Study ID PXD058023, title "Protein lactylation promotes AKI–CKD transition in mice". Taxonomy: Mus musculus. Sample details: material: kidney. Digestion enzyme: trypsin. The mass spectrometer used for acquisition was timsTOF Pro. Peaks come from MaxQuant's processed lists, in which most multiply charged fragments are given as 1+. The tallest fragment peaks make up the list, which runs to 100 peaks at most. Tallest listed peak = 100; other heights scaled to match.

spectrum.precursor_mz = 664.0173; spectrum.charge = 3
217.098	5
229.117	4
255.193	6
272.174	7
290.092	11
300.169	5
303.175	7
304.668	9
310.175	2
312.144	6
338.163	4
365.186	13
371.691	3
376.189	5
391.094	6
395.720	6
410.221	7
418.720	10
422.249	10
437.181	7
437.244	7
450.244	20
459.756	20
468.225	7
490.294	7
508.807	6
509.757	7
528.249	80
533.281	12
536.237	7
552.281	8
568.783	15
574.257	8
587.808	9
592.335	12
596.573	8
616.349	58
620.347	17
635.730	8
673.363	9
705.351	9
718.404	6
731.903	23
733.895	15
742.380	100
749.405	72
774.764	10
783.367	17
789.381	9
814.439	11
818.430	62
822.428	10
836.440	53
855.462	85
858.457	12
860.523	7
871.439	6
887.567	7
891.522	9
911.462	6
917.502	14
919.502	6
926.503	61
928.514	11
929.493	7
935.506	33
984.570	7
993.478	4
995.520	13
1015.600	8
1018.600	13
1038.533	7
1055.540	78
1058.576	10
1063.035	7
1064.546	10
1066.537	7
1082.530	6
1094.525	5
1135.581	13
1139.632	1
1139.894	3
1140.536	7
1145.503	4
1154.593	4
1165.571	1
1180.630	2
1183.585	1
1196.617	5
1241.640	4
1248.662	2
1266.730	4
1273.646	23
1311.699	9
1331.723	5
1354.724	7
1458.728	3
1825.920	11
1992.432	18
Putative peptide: AHQLWLSVEALK[hydroxyisobutyryl]YSMK - 90%
PTMs: hydroxyisobutyrylation on K12
Chemical formula: C92H144N22O25S
Bonds covered: 10 of 15
Protein's organism: Mus musculus
Residues whose order the peaks leave open: A1-L4, S14-K16
Fragment matches: 742.380 y(5) | 855.462 y(6) | 528.249 y(4) | 1055.540 y(8) | 749.405 b(6) | 818.430 b(7)-18 | 926.503 y(7) | 836.440 b(7) | 935.506 b(8) | 731.903 b(12)^2 | 450.244 b(4) | 917.502 b(8)-18 | 1135.581 b(10) | 995.520 parent^2 | 365.186 y(3) | 1825.920 b(15)-18 | 1064.546 b(9) | 418.720 b(7)^2 | 422.249 a(4) | 272.174 internal-LW-28 | 1354.724 y(11) | 300.169 internal-LW | 1154.593 y(9) | 1241.640 y(10) | 229.117 internal-VE | 371.691 y(5)^2 | 1248.662 b(11)